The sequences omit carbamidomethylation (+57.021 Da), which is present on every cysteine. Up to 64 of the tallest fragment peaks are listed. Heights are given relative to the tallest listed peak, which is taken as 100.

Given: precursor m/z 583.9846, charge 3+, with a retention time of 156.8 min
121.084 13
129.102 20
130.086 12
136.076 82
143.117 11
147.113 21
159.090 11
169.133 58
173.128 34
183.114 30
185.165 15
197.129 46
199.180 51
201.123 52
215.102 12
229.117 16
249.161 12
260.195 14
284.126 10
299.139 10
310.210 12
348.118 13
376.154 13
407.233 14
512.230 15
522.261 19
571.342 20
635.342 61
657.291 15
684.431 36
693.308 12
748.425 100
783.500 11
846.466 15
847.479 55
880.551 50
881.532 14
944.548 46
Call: EVVDSYLPVILDM(ox)IK
Assignment confidence: 99%
Formula: C80H132N16O25S; Error: +2.8 ppm; Share of listed intensity explained: 76%; Precursor neutral mass: 1748.932 Da; Order not fixed by the main ion series: E1-V2, V3-Y6
Labelled peaks: 748.43 [y6], 136.08 [imm(Y)], 635.34 [y5], 169.13 [internal PV-CO], 847.48 [y7], 201.12 [a2], 880.55 [y8-CH4SO], 944.55 [y8], 197.13 [internal PV], 684.43 [y6-CH4SO], 147.11 [y1], 129.10 [y1-H2O], 571.34 [y5-CH4SO], 522.26 [y4], 229.12 [b2], 512.23 [b5-H2O], 260.20 [y2], 407.23 [y3], 376.15 [internal LDM(ox)], 215.10 [internal VD], 310.21 [internal LPV], 693.31 [b6], 130.09 [y1-NH3], 783.50 [y7-CH4SO]

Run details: Proteins were subjected to digestion with trypsin. Data acquired on Q Exactive Plus.